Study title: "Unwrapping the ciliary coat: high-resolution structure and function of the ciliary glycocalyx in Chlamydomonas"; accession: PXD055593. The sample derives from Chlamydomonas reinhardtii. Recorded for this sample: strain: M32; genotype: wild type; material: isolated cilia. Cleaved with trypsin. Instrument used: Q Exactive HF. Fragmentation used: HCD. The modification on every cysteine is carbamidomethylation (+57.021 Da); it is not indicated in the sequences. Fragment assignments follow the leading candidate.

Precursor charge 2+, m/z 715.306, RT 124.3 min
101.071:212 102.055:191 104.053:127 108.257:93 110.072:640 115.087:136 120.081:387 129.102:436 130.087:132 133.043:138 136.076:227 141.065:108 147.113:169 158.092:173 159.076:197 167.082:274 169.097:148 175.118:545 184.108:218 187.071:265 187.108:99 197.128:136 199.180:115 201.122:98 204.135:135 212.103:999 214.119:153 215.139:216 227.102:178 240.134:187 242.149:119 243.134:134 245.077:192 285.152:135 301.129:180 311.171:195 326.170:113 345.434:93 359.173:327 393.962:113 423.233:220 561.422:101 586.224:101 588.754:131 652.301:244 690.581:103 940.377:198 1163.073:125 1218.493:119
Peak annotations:
imm(Q): 101.071
imm(M): 104.053
imm(F): 120.081
imm(C(cam)): 133.043
y1-NH3: 158.092
y1: 175.118
a2: 184.108
b2: 212.103
b3: 359.173
y3: 423.233
y6: 652.301
y8: 940.377
y10: 1218.493
Match: PNFMCQGGDFTR (0.99)
PTMs: only the fixed ones
Elemental formula: C60H88N18O19S2
Theoretical neutral mass: 1428.5915 Da
Share of listed intensity explained: 39%
Precursor neutral mass: 1428.597 Da
Cleavage: one end was not made by the enzyme
Order not shown by the fragments: P1-N2, C5-Q6, G7-D9, F10-T11